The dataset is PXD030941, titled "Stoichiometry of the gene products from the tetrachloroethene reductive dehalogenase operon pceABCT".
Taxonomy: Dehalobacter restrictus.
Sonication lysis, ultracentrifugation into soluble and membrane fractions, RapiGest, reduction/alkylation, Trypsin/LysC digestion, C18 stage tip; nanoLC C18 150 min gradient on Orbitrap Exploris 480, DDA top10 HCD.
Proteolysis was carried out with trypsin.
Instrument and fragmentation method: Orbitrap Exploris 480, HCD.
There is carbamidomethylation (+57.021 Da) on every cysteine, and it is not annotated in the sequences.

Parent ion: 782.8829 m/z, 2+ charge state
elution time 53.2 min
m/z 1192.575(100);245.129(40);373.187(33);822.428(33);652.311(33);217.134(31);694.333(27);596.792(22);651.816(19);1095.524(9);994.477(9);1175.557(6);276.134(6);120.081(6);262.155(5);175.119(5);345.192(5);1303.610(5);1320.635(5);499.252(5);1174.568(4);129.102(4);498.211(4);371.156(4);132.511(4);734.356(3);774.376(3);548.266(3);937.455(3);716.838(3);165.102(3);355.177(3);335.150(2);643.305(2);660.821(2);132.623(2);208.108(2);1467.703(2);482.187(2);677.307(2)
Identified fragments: y10 at 1192.575 | b2 at 245.129 | b3 at 373.187 | y6 at 822.428 | y11-NH3 2+ at 652.311 | a2 at 217.134 | y5 at 694.333 | y10 2+ at 596.792 | y11-H2O 2+ at 651.816 | y9 at 1095.524 | y8 at 994.477 | y10-NH3 at 1175.557 | internal FQ at 276.134 | Imm-F at 120.081 | y1 at 175.119 | a3 at 345.192 | y11-NH3 at 1303.610 | y11 at 1320.635 | internal PTGDK at 499.252 | y10-H2O at 1174.568 | y3 at 498.211 | internal PTGD at 371.156 | y12 2+ at 734.356 | y9 2+ at 548.266 | y7 at 937.455 | b3-H2O at 355.177 | y2 at 335.150 | y11 2+ at 660.821 | y12 at 1467.703 | y5-NH3 at 677.307
ID: PFQPTGDKPVYCR, probability 0.99
Molecular formula: C70H105N19O20S | Calculated monoisotopic mass: 1563.7504 Da | Mass error: +0.5 ppm | Intensity explained: 94% | Bond coverage: 11 of 12 | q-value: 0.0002 | Protein: Zinc-binding protein (GQ588_13545, A0A857DJQ1) | Protein's organism: Dehalobacter restrictus | Precursor neutral mass: 1563.751 Da